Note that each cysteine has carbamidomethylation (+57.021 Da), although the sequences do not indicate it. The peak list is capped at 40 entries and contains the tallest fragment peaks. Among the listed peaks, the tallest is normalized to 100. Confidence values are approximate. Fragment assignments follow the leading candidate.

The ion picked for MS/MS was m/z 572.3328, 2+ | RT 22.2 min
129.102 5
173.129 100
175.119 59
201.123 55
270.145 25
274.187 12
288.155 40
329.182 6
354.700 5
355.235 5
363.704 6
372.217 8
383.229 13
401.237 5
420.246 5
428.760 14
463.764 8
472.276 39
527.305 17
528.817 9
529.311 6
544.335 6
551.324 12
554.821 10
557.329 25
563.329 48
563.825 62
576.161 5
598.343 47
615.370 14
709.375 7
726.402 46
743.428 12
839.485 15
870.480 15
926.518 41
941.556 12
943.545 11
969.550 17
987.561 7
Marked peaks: 173.129 -> a2; 563.825 -> parent-17^2; 175.119 -> y1; 201.123 -> b2; 563.329 -> parent-18^2; 598.343 -> y5-17; 726.402 -> y6-17; 926.518 -> y8-17; 288.155 -> b3; 472.276 -> y8^2; 270.145 -> b3-18; 969.550 -> b9; 527.305 -> y4-17; 870.480 -> b8; 839.485 -> y7-17; 428.760 -> y7^2; 615.370 -> y5; 383.229 -> b4-18; 941.556 -> a9; 743.428 -> y6; 274.187 -> y2; 943.545 -> y8; 528.817 -> y9^2; 372.217 -> y6^2; 463.764 -> y8-17^2; 544.335 -> y4; 329.182 -> int SLQ; 363.704 -> y6-17^2; 401.237 -> b4; 420.246 -> y7-17^2
ID: SLSLQANRVR
Conf.: 99%
Mods: none
Monoisotopic mass: 1142.6520 Da
Mass error: -0.8 ppm
Share of listed intensity explained: 90%
Bonds covered: 8 of 9

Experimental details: Sample details: run type: standard. Fragmentation was carried out by HCD. These are synthetic peptides, not a digest.